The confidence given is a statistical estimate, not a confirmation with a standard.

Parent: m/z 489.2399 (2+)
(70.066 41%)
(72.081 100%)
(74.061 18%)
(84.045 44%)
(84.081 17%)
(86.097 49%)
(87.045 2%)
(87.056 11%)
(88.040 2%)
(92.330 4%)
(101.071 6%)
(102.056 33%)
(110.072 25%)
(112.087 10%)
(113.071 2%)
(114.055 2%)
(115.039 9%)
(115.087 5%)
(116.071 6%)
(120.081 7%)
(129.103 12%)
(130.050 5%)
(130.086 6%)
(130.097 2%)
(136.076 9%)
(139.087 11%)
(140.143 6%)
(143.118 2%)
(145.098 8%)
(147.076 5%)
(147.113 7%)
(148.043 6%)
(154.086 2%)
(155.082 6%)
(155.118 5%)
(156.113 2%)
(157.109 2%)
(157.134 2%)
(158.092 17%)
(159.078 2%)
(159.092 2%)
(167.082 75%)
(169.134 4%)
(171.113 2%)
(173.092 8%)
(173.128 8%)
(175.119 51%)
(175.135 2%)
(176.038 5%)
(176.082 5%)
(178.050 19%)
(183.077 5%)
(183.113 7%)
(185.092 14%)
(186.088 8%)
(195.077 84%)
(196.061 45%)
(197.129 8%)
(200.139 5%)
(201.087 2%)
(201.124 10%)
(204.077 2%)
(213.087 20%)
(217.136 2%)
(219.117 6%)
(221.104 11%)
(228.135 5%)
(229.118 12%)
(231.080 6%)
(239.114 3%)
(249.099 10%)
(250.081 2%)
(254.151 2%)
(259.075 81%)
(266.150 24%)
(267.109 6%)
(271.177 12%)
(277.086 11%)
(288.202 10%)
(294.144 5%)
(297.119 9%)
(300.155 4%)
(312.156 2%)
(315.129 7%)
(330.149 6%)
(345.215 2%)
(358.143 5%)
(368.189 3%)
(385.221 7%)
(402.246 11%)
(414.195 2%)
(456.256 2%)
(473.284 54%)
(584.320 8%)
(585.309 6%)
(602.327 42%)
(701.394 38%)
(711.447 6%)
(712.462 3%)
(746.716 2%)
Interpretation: EM[Oxidation]VEANLR
Certainty: 99%
Close rivals: none close
PTMs: oxidation on M2
Molecular formula: C39H68N12O15S
Calculated monoisotopic mass: 976.4648 Da
Error: +0.5 ppm
Share of listed intensity explained: 52%
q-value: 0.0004
Observed mass: 976.465 Da
Order not shown by the fragments: E1-M2
Ions assigned: immonium V at 72.08; b2-H2O at 259.08; y4 at 473.28; y1 at 175.12; immonium L/I at 86.10; immonium E-H2O at 84.05; y5 at 602.33; y6 at 701.39; a1 at 102.06; b2-CH4SO at 213.09; y1-NH3 at 158.09; VE internal at 229.12; y2-NH3 at 271.18; immonium N at 87.06; b2 at 277.09; y3 at 402.25; immonium R-NH3 at 112.09; y2 at 288.20; VE-CO internal at 201.12; EAN-H2O internal at 297.12; y5-H2O at 584.32; EA-CO internal at 173.09; AN internal at 186.09; y3-NH3 at 385.22; EAN internal at 315.13; EA-H2O internal at 183.08; NL-CO internal at 200.14; NL internal at 228.14; b3-H2O at 358.14; VEA internal at 300.16; EA internal at 201.09; b3-CH4SO at 312.16; y4-NH3 at 456.26; y1-H2O at 157.11

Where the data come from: Digestion was done with trypsin. The spectra were recorded with HCD fragmentation.